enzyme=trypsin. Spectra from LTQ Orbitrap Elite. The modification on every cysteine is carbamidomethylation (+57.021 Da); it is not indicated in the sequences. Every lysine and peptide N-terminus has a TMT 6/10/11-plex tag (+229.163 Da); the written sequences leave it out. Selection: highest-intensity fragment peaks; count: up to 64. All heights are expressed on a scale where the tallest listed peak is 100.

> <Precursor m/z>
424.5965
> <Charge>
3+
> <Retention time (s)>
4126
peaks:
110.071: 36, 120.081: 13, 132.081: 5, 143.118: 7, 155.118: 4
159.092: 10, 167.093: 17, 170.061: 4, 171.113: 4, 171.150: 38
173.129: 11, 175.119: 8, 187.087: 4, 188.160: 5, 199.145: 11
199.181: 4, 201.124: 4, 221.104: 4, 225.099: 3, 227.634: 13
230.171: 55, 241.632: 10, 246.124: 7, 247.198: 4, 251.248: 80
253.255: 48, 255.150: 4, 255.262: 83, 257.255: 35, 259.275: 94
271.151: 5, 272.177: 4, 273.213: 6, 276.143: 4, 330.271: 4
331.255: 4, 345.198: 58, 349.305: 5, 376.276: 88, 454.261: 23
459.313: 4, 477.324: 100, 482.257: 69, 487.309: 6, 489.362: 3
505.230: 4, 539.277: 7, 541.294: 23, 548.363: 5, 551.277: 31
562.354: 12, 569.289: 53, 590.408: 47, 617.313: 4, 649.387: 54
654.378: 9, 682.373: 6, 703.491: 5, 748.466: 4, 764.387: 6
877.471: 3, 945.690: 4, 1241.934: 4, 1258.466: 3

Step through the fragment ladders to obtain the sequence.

Precursor: m/z 424.5965; charge: 3+; neutral mass: 1270.768 Da.

The y series is read from the C-terminus and starts from water plus a proton (19.018):
y1 376.276: +357.258 = K(+229.16)
y2 477.324: +101.048 = T
y3 590.408: +113.084 = L/I
y4 703.491: +113.083 = L/I
From: last y ion; to: whole peptide (MH+); difference: 568.28 = an unread stretch

b ladder (N-terminus first), start = proton (1.007):
b1 345.198: +344.191 = D with the terminal +229.16
b2 482.257: +137.059 = H
b3 569.289: +87.032 = S
b4 682.373: +113.084 = L/I
(MH+ - H2O) less the final b ion: 571.39 = an unread stretch

Spectrum assigned to DHSLLTK (calc. 1270.765 Da). Note that the steps do not separate L from I.

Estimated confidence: 99%
Fragment ions: 110.07 imm. H, 173.13 SL-28 internal, 201.12 SL internal, 225.10 HS internal, 230.17 intact tag, 241.63 b2(2+), 276.14 b3-18(2+), 345.20 b1, 376.28 y1, 454.26 a2, 459.31 y2-18, 477.32 y2, 482.26 b2, 541.29 a3, 551.28 b3-18, 569.29 b3, 590.41 y3, 654.38 a4, 682.37 b4, 703.49 y4